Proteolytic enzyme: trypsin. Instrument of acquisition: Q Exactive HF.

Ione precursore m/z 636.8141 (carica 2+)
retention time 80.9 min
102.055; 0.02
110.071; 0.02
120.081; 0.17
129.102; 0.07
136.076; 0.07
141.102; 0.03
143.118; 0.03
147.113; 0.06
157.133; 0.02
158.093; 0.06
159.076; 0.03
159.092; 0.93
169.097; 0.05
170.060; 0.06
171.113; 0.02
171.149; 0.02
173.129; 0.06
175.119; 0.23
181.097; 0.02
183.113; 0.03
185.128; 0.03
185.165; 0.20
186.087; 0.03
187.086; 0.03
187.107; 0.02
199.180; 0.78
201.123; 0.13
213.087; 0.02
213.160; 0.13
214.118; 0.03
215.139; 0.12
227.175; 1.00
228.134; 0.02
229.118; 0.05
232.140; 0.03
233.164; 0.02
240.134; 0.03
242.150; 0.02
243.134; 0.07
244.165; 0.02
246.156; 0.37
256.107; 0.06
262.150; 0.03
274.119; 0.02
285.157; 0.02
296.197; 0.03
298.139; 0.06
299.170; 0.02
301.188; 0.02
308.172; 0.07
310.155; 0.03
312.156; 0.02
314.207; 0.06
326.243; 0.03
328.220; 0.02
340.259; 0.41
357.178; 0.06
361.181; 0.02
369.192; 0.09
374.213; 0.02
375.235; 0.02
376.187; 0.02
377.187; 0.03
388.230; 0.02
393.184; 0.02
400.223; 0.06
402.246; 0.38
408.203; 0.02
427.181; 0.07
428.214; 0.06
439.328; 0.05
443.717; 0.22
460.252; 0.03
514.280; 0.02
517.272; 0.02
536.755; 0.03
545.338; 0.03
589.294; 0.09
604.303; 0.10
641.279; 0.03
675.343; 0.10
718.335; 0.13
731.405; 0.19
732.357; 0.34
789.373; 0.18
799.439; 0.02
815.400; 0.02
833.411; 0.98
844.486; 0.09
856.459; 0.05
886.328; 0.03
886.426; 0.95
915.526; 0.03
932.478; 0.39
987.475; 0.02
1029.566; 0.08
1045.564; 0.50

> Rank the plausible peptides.
* LSWPAEEVDAR: very high, 99%

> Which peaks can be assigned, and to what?
102.06  Imm-E
158.09  y1-NH3
159.09  Imm-W
173.13  a2
175.12  y1
183.11  b2-H2O
201.12  b2
246.16  y2
298.14  int PAE
361.18  y3
369.19  b3-H2O
427.18  int PAEE
443.72  y8++
460.25  y4
536.76  y9++
589.29  y5
641.28  int PAEEVD
718.34  y6
789.37  y7
886.43  y8
Another precursor seems to contribute: IILVTGASDGIGR (2+), giving b2 227.18, y2 232.14, b3 340.26, y4 402.25, b4 439.33, y5 517.27, y6 604.30, y7 675.34, y9 833.41, y10 932.48, y11 1045.56